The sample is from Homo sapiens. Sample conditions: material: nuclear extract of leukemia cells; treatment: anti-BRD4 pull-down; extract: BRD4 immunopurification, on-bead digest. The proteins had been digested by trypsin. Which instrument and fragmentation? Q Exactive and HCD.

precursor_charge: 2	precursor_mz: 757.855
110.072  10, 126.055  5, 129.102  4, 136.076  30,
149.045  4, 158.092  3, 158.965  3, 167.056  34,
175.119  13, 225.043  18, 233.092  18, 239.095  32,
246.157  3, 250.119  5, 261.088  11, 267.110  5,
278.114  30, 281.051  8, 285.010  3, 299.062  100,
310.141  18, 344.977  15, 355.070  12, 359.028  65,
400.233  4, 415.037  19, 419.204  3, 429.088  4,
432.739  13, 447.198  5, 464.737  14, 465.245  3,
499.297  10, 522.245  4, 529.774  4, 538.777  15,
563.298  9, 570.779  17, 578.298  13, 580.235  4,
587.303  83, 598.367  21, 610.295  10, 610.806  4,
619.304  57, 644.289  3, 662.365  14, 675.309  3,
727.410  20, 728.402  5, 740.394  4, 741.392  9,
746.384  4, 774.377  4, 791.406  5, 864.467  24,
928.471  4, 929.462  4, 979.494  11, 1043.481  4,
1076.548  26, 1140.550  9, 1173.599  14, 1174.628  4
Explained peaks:
- 110.072: imm. H
- 136.076: imm. Y
- 158.092: y1-NH3
- 175.119: y1
- 246.157: y2
- 250.119: a2
- 261.088: b2-NH3
- 278.114: b2
- 310.141: internal PPD
- 400.233: y4-CH4SO
- 432.739: y8-CH4SO++
- 447.198: y4-NH3
- 464.737: y8++
- 465.245: internal HEVV
- 499.297: y5-CH4SO
- 522.245: y9++
- 538.777: y10-CH4SO++
- 563.298: y5
- 570.779: y10++
- 587.303: y11-CH4SO++
- 598.367: y6-CH4SO
- 610.295: y11-H2O++
- 619.304: y11++
- 662.365: y6
- 675.309: internal PPDHEV
- 727.410: y7-CH4SO
- 774.377: y7-NH3
- 791.406: y7
- 864.467: y8-CH4SO
- 928.471: y8
- 979.494: y9-CH4SO
- 1076.548: y10-CH4SO
- 1140.550: y10
- 1173.599: y11-CH4SO
Likeliest peptide: YNPPDHEVVAM(+15.99)AR
Confidence: 99%
Mods: oxidation on M11 | Elemental formula: C65H99N19O21S | Share of listed intensity explained: 56% | Backbone bonds with an ion: 9 of 12 | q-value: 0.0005 | Order taken from the database: Y1-N2, V9-M11